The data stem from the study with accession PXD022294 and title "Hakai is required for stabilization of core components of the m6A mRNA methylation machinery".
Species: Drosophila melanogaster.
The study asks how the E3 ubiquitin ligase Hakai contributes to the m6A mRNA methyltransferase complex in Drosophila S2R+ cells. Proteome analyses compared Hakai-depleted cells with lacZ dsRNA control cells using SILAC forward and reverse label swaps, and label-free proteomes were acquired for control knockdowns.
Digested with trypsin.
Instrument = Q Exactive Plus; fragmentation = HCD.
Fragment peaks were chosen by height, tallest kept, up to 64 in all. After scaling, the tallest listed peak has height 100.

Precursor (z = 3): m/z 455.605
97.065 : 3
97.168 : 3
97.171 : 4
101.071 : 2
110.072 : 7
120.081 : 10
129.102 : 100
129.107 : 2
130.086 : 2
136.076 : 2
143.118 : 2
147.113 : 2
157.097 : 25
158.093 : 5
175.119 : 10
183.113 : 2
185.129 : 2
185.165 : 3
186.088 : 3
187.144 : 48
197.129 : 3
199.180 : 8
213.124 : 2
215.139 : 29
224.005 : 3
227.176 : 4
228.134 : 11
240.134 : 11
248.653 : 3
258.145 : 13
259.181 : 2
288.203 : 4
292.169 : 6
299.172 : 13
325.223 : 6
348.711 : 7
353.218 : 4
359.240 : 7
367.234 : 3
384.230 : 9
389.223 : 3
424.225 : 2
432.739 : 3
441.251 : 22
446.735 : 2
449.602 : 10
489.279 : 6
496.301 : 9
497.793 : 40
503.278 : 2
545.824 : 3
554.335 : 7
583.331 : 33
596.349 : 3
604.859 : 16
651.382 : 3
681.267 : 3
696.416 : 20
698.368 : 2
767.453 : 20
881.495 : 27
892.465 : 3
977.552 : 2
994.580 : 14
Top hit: GVTLLNALSHALR, probability 99%
Mods: none | Chemical formula: C60H105N19O17 | Monoisotopic mass: 1363.7936 Da | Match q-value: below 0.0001 | Neutral mass: 1363.793 Da
Assignments: 110.072 = immonium H; 129.102 = a2; 157.097 = b2; 158.093 = y1-17; 175.119 = y1; 185.129 = AL internal; 186.088 = NA internal; 187.144 = TL-28 internal; 197.129 = TL-18 internal; 199.180 = LL-28 internal; 215.139 = TL internal; 227.176 = LL internal; 228.134 = LN internal; 240.134 = b3-18; 248.653 = y4^2+; 258.145 = b3; 288.203 = y2; 292.169 = y5^2+; 299.172 = LNA internal; 348.711 = y6^2+; 353.218 = b4-18; 359.240 = y3; 384.230 = y7^2+; 432.739 = y8-17^2+; 441.251 = y8^2+; 449.602 = precursor-18^3+; 489.279 = y9-17^2+; 496.301 = y4; 497.793 = y9^2+; 545.824 = y10-17^2+; 554.335 = y10^2+; 583.331 = y5; 596.349 = y11-17^2+; 604.859 = y11^2+; 651.382 = b7-18; 696.416 = y6; 767.453 = y7; 881.495 = y8; 977.552 = y9-17; 994.580 = y9